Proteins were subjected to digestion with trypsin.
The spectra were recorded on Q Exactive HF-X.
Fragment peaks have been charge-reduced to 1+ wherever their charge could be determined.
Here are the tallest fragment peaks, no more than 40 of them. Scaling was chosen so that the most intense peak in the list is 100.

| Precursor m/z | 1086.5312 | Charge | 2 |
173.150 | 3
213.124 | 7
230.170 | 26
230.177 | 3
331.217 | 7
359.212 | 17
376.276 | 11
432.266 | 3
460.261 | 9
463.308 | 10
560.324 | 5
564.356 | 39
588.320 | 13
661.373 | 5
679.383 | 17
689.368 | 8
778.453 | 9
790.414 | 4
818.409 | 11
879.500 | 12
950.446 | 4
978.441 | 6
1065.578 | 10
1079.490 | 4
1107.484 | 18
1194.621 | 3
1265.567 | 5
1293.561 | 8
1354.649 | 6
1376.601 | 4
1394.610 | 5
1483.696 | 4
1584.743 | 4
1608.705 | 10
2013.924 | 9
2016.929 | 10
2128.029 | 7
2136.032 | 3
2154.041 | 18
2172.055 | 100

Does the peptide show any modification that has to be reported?
Yes. To be listed: a TMT 6/10/11-plex tag on the N-terminus, carbamidomethylation on C6 and a TMT 6/10/11-plex tag on K14.

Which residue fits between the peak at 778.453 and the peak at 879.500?
They sit 101.047 apart, and that matches threonine (T) (residue mass 101.048).

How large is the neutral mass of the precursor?
The calculation (m/z − 1.00728) × 2 returns 2171.048 Da.

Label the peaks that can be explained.
230.170 -> whole tag | 331.217 -> a1 | 359.212 -> b1 | 376.276 -> y1 | 432.266 -> a2 | 460.261 -> b2 | 463.308 -> y2 | 560.324 -> a3 | 564.356 -> y3 | 588.320 -> b3 | 661.373 -> y4-H2O | 679.383 -> y4 | 689.368 -> b4 | 778.453 -> y5 | 790.414 -> a5 | 818.409 -> b5 | 879.500 -> y6 | 950.446 -> a6 | 978.441 -> b6 | 1065.578 -> y7 | 1079.490 -> a7 | 1107.484 -> b7 | 1194.621 -> y8 | 1265.567 -> a8 | 1293.561 -> b8 | 1354.649 -> y9 | 1376.601 -> b9-H2O | 1394.610 -> b9 | 1483.696 -> y10 | 1584.743 -> y11 | 1608.705 -> b11 | 2172.055 -> precursor

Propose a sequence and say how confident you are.
(tmt)-ETQTEC(cam)EWTVDTSK(tmt)
Match confidence: firm, 99%

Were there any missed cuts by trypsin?
None present.

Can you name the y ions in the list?
y1, y2, y3, y4, y5, y6, y7, y8, y9, y10 and y11.

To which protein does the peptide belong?
Desmoplakin (DSP, P15924), residues 1952 to 1965.

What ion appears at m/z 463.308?
m/z 463.308 is identified as y2, representing the last 2 residues (SK), charge 1+.